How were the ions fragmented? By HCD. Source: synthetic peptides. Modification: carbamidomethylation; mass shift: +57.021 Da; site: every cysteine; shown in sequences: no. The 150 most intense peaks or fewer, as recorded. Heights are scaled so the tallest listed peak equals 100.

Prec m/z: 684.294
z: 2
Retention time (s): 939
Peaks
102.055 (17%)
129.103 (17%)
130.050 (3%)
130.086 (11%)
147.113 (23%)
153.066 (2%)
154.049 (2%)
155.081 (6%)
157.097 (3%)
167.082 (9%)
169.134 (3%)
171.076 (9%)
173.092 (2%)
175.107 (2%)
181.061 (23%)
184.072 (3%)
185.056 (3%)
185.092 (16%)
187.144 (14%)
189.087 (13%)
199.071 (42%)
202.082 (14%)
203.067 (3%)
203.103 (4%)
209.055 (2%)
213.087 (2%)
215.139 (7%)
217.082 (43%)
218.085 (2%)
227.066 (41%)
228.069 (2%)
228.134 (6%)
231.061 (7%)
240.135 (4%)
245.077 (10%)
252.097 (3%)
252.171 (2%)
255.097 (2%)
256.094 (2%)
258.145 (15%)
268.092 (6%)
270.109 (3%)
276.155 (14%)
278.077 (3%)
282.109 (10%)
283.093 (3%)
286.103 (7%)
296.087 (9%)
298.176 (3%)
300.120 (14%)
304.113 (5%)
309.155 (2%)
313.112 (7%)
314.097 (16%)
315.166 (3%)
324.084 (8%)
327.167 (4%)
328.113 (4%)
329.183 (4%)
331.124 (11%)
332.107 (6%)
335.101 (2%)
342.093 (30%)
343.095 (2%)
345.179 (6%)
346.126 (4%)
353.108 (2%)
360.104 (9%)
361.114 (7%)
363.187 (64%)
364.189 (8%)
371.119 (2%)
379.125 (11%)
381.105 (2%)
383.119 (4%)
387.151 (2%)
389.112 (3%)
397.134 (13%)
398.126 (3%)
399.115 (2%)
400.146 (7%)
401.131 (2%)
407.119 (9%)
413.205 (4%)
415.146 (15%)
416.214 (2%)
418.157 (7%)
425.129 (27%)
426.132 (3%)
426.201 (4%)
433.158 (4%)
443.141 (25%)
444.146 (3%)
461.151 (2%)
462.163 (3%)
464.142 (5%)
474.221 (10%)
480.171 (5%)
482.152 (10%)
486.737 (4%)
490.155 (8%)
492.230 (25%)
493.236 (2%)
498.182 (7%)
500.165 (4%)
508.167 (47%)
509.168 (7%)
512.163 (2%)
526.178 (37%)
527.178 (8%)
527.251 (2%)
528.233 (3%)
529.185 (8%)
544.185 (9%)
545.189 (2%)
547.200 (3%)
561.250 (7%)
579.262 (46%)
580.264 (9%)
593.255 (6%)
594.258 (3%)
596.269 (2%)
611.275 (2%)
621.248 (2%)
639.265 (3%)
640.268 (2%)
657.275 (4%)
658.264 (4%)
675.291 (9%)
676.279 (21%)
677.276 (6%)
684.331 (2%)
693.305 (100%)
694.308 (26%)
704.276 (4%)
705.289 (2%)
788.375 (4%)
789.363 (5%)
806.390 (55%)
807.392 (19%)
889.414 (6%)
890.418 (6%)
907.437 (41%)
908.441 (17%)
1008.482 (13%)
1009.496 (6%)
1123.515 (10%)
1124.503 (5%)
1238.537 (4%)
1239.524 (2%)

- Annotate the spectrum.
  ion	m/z
a1	102.055
y1-H2O	129.103
y1-NH3	130.086
y1	147.113
internal TT-CO	175.107
internal NS-H2O	184.072
internal TT-H2O	185.092
internal TI-CO	187.144
internal NS	202.082
internal DD-CO	203.067
internal TT	203.103
internal TI	215.139
a2	217.082
a2 isotope	218.085
b2-H2O	227.066
b2-H2O isotope	228.069
internal IN	228.134
internal DD	231.061
b2	245.077
y2-H2O	258.145
y2	276.155
internal SES-H2O	286.103
internal SES	304.113
internal NSE-H2O	313.112
internal INS	315.166
internal ESE-H2O	328.113
internal TIN	329.183
internal NSE	331.124
a3	332.107
b3-H2O	342.093
b3-H2O isotope	343.095
y3-H2O	345.179
internal ESE	346.126
b3	360.104
y3	363.187
y3 isotope	364.189
internal TINS	416.214
internal NSES	418.157
a4	433.158
b4-H2O	443.141
b4-H2O isotope	444.146
b4	461.151
y4-H2O	474.221
y4	492.230
y4 isotope	493.236
b5-H2O	544.185
b5-H2O isotope	545.189
y5-H2O	561.250
y5	579.262
y5 isotope	580.264
b6-H2O	657.275
y6-NH3	676.279
y6-NH3 isotope	677.276
y6	693.305
y6 isotope	694.308
y7-H2O	788.375
y7-NH3	789.363
y7	806.390
y7 isotope	807.392
y8-NH3	890.418
y8	907.437
y8 isotope	908.441
y9	1008.482
y10	1123.515
y11	1238.537

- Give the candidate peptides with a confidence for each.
  EDDTTINSESEK - 99%

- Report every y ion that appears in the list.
  y1, y2, y3, y4, y5, y6, y7, y8, y9, y10 and y11.

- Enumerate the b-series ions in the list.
  b2, b3 and b4.